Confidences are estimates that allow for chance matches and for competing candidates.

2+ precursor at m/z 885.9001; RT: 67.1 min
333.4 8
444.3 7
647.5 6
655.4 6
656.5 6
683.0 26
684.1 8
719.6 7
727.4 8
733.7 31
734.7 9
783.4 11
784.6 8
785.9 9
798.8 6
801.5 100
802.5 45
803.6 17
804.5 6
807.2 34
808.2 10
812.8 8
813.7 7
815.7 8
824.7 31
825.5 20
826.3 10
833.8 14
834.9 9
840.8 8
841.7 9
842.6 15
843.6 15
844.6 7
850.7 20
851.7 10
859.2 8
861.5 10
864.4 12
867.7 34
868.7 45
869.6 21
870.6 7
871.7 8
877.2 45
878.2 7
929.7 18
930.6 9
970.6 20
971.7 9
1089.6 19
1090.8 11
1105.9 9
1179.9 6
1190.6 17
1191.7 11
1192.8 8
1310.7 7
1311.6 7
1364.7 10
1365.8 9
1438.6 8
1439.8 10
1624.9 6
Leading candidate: ASFTC(pam)TC(cam)KPGWQGEK
Confidence: highly likely
Theoretical neutral mass: 1769.7865 Da | Precursor error: -0.5 ppm | Share of listed intensity explained: 53% | Cleavages seen: 12 of 14 | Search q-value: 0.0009 | From protein: Vitamin K-dependent protein S (PROS1, P07225) | Position in protein: 139-153 | Neutral mass: 1769.786 Da | Residues whose order the peaks leave open: P9-G10, G13-E14
Peak assignments:
- y3, 333.4
- y4-NH3, 444.3
- y5, 647.5
- y11^2, 683.0
- y12^2, 733.7
- y7, 801.5
- y7 iso1, 802.5
- y13^2, 807.2
- y14-H2O^2, 841.7
- b7, 842.6
- y14^2, 850.7
- p-H2O^2, 877.2
- y8, 929.7
- y8 iso1, 930.6
- b8, 970.6
- b8 iso1, 971.7
- y9, 1089.6
- y9 iso1, 1090.8
- y10, 1190.6
- y10 iso1, 1191.7
- b11, 1310.7
- b11 iso1, 1311.6
- y11, 1364.7
- y11 iso1, 1365.8
- b12, 1438.6
- b14, 1624.9

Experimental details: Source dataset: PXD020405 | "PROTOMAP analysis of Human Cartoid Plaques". The sample under study is from Homo sapiens. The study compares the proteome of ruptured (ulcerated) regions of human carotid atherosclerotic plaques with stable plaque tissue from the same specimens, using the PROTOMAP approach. Sample conditions: material: carotid atherosclerotic plaque tissue; clinical group: carotid atherosclerosis; method: SDS-PAGE in-gel tryptic digest, label-free LC-MS/MS; fraction: gel band 6. Proteins were cut into peptides with trypsin. Fragmentation: CID. MS2 resolution: low (0.5 m/z tolerance).